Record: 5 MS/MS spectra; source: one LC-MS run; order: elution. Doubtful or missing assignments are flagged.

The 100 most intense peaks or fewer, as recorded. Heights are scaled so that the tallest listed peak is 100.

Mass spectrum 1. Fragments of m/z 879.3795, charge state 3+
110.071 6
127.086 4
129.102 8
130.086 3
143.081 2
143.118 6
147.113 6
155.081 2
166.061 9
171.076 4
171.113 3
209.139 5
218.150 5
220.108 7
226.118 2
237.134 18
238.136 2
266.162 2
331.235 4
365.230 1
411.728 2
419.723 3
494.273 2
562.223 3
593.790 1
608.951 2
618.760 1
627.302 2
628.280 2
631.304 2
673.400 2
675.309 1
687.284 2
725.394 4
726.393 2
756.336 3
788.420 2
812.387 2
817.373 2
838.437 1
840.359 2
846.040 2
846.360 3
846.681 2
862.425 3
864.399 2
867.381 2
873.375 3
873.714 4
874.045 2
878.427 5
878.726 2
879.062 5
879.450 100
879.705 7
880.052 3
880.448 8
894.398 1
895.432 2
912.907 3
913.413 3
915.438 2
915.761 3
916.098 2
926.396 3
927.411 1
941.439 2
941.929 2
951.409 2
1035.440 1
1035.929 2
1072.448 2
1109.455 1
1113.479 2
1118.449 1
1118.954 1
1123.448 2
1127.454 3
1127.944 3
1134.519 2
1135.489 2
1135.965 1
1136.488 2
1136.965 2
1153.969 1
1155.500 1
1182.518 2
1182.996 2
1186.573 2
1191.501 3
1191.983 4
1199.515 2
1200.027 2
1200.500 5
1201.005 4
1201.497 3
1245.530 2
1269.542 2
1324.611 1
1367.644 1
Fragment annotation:
110.07  imm H
129.10  y_1-H2O
130.09  y_1-NH3
147.11  y_1
209.14  a_2
218.15  y_2
237.13  b_2
238.14  b_2 iso1
331.24  y_3
365.23  b_3
494.27  b_4
562.22  b_9^2
618.76  b_10^2
673.40  y_6
675.31  b_11^2
788.42  y_7
846.36  y_21^3
873.38  parent-H2O^3
873.71  parent-H2O^3 iso1
874.05  parent-H2O^3 iso2
1123.45  b_9
1127.45  y_19-H2O^2
1134.52  y_10
1191.50  y_20-H2O^2
1191.98  y_20-NH3^2
1200.50  y_20^2
1201.01  y_20^2 iso1
1201.50  y_20^2 iso2
ID: VHKEC[Carbamidomethyl]C[Carbamidomethyl]HGDLLEC[Carbamidomethyl]ADDRADLAK and an aluminium ion in place of three protons (+23.958 Da), position not fixed by the fragments
Confidence: probable, 90%
Observed mass: 2635.117 Da

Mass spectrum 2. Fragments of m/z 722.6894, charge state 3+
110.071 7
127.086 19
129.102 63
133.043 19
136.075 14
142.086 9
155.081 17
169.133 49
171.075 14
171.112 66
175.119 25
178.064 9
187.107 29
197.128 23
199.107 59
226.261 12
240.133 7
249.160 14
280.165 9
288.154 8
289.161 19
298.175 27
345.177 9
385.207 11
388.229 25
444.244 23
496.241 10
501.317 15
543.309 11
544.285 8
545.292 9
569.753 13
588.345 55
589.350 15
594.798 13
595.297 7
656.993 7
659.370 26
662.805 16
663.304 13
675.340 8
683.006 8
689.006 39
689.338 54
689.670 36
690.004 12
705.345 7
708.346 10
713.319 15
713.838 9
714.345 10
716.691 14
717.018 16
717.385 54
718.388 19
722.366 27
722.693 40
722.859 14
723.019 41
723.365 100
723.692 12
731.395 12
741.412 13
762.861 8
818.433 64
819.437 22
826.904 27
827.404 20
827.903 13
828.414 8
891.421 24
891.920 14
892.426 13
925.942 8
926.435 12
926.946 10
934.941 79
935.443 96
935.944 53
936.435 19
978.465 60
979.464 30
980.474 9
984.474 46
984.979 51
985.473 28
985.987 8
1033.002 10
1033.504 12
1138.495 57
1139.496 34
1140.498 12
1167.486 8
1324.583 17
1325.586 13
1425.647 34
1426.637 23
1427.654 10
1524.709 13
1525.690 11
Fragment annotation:
133.04  imm C(cam)
169.13  PV-CO internal
171.11  a_2
175.12  y_1
187.11  VS internal
197.13  PV internal
199.11  b_2
280.17  b_3-H2O
288.15  TK[Carboxymethyl] internal
289.16  y_2
298.18  b_3
345.18  SEK internal
385.21  b_4
388.23  y_3
444.24  VSEK internal
496.24  b_5-H2O
501.32  y_4
569.75  y_9^2
588.35  y_5
589.35  y_5 iso1
594.80  b_10^2
595.30  b_10^2 iso1
662.81  y_10^2
663.30  y_10^2 iso1
689.01  y_17^3
689.34  y_17^3 iso1
689.67  y_17^3 iso2
690.00  y_17^3 iso3
713.32  y_11^2
716.69  parent-H2O^3
717.39  y_6
718.39  y_6 iso1
741.41  b_7
762.86  y_12^2
818.43  y_7
819.44  y_7 iso1
826.90  y_13^2
827.40  y_13^2 iso1
827.90  y_13^2 iso2
891.42  y_14^2
891.92  y_14^2 iso1
892.43  y_14^2 iso2
925.94  y_15-H2O^2
926.44  y_15-NH3^2
934.94  y_15^2
935.44  y_15^2 iso1
935.94  y_15^2 iso2
978.47  y_8
979.46  y_8 iso1
980.47  y_8 iso2
984.47  y_16^2
984.98  y_16^2 iso1
985.47  y_16^2 iso2
1033.00  y_17^2
1033.50  y_17^2 iso1
1138.50  y_9
1139.50  y_9 iso1
1140.50  y_9 iso2
1324.58  y_10
1325.59  y_10 iso1
1425.65  y_11
1524.71  y_12
ID: TPVSEKVTK[Carboxymethyl]C[Carbamidomethyl]C[Carbamidomethyl]TESLVNR
Confidence: likely, 75%
Observed mass: 2165.046 Da

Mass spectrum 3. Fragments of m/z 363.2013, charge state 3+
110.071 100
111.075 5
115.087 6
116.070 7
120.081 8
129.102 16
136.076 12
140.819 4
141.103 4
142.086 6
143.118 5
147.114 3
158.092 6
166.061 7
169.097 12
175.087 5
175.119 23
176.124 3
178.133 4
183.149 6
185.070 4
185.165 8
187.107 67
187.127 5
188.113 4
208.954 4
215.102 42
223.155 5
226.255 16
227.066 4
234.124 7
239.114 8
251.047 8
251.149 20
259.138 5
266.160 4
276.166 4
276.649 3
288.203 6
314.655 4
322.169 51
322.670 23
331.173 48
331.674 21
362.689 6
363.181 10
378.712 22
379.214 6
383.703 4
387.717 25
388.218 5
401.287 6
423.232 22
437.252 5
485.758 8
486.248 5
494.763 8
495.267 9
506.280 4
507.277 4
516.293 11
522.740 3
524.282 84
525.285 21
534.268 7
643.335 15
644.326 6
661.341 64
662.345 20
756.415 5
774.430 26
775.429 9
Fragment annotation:
110.07  imm H
111.08  imm H iso1
120.08  imm F
158.09  y_1-NH3
175.12  y_1
176.12  y_1 iso1
187.11  a_2
188.11  a_2 iso1
215.10  b_2
223.16  LH-CO internal
239.11  HT internal
251.15  LH internal
259.14  y_2-NH3
276.17  y_2
322.17  y_5-H2O^2
322.67  y_5-H2O^2 iso1
331.17  y_5^2
331.67  y_5^2 iso1
378.71  y_6-H2O^2
379.21  y_6-H2O^2 iso1
387.72  y_6^2
388.22  y_6^2 iso1
423.23  y_3
437.25  y_7^2
485.76  y_8-H2O^2
486.25  y_8-NH3^2
494.76  y_8^2
495.27  y_8^2 iso1
524.28  y_4
525.29  y_4 iso1
643.34  y_5-H2O
661.34  y_5
662.35  y_5 iso1
756.42  y_6-H2O
774.43  y_6
775.43  y_6 iso1
ID: VDVLHTFTR
Confidence: confident, 99%
Calculated mass: 1086.5822 Da
Mass error: -0.1 ppm
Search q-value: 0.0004
Observed mass: 1086.582 Da
Residues whose order the peaks leave open: none

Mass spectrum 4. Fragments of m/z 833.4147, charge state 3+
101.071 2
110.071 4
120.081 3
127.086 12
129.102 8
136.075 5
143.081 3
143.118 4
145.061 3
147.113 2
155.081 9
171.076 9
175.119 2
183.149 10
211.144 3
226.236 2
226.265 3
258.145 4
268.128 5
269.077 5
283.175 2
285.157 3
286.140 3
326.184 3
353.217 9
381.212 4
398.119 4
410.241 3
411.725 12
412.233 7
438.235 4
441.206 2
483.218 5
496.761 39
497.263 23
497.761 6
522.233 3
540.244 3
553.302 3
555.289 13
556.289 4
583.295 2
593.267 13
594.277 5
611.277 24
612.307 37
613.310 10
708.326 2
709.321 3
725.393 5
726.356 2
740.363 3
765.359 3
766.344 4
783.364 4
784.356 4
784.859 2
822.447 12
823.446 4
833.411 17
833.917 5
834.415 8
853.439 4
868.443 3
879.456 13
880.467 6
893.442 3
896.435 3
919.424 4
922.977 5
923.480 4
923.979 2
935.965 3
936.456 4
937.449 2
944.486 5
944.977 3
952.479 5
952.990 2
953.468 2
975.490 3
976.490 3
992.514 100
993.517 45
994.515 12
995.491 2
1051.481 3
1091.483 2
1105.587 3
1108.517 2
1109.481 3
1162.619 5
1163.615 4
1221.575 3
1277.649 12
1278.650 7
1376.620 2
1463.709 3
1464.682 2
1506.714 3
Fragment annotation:
127.09  a_2
136.08  y_2-NH3^2
143.08  P[Oxidation]G-CO internal
145.06  SG internal
155.08  b_2
171.08  P[Oxidation]G internal
175.12  y_1
183.15  PI-CO internal
211.14  PI internal
268.13  b_3
285.16  NGI internal
381.21  IP[Oxidation]GP internal
411.73  y_8^2
438.24  P[Oxidation]GPIG internal
441.21  y_4-NH3
496.76  y_10^2
497.26  y_10^2 iso1
497.76  y_10^2 iso2
553.30  y_11^2
555.29  y_5
556.29  y_5 iso1
612.31  y_6
613.31  y_6 iso1
725.39  y_7
822.45  y_8
823.45  y_8 iso1
833.41  parent^3
879.46  y_9
880.47  y_9 iso1
975.49  y_10-NH3
976.49  y_10-NH3 iso1
992.51  y_10
993.52  y_10 iso1
994.52  y_10 iso2
1105.59  y_11
1162.62  y_12
1163.62  y_12 iso1
1376.62  b_16-NH3
1506.71  b_17
ID: GPP[Oxidation]GP[Oxidation]VGP[Oxidation]SGKDGANGIP[Oxidation]GPIGPP[Oxidation]GP[Oxidation]R
Confidence: unlikely, 20%
Other possibilities: GPP[Oxidation]GP[Oxidation]VGP[Oxidation]SGKDGANGIP[Oxidation]GPIGP[Oxidation]P[Oxidation]GPR (unlikely, 5%)
These differ only in where the modification sits.
Observed mass: 2497.222 Da

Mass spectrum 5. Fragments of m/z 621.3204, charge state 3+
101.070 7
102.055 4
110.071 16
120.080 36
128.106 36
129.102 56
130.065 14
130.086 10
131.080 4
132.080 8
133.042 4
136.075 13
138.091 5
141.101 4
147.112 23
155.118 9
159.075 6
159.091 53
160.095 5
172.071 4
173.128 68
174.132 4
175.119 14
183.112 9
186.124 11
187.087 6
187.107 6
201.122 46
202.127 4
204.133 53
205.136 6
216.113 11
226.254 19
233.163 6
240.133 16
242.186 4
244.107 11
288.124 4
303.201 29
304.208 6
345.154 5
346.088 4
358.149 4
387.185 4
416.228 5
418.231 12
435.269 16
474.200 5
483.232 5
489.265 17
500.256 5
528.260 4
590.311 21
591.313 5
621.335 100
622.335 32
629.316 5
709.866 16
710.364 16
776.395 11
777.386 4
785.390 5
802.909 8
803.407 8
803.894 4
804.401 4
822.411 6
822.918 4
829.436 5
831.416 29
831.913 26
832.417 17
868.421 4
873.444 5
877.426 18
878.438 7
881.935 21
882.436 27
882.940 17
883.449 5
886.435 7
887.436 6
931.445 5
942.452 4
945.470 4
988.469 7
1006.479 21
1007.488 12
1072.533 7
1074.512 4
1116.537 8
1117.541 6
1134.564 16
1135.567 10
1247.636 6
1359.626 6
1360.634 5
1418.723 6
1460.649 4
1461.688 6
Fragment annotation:
102.06  imm E
129.10  y_1-H2O
130.09  y_1-NH3
131.08  TG-CO internal
147.11  y_1
159.08  TG internal
159.09  imm W
160.10  imm W iso1
172.07  GN internal
173.13  a_2
174.13  a_2 iso1
183.11  b_2-H2O
186.12  y_2-H2O
187.11  y_2-NH3
201.12  b_2
202.13  b_2 iso1
204.13  y_2
205.14  y_2 iso1
216.11  GW-CO internal
240.13  b_3-H2O
242.19  LK internal
244.11  GW internal
303.20  y_3
304.21  y_3 iso1
345.15  TGW internal
358.15  WGN internal
387.19  TAN[Deamidated]V internal
418.23  y_4
474.20  WTAN[Deamidated] internal
483.23  b_5-H2O
489.27  y_5
590.31  y_6
591.31  y_6 iso1
709.87  y_13^2
710.36  b_7-H2O
776.40  y_7
802.91  y_14^2
803.41  y_14^2 iso1
822.41  y_15-H2O^2
822.92  y_15-H2O^2 iso1
831.42  y_15^2
831.91  y_15^2 iso1
832.42  y_15^2 iso2
877.43  y_8
881.94  y_16^2
882.44  y_16^2 iso1
882.94  y_16^2 iso2
883.45  y_16^2 iso3
988.47  y_9-H2O
1006.48  y_9
1007.49  y_9 iso1
1134.56  y_10
1135.57  y_10 iso1
1418.72  y_13
ID: VTGWGNLKETWTAN[Deamidated]VGK
Confidence: confident, 99%
Calculated mass: 1860.9370 Da
Mass error: +1.3 ppm
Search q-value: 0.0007
Observed mass: 1860.939 Da
Residues whose order the peaks leave open: G5-L7

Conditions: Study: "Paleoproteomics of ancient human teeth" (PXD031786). Organism of origin: Homo sapiens. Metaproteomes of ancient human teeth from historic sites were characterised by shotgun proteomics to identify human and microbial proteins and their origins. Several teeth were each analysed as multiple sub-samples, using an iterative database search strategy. Conditions of this sample: material: ancient tooth. Proteins were subjected to digestion with trypsin. Recorded on Orbitrap Exploris 480.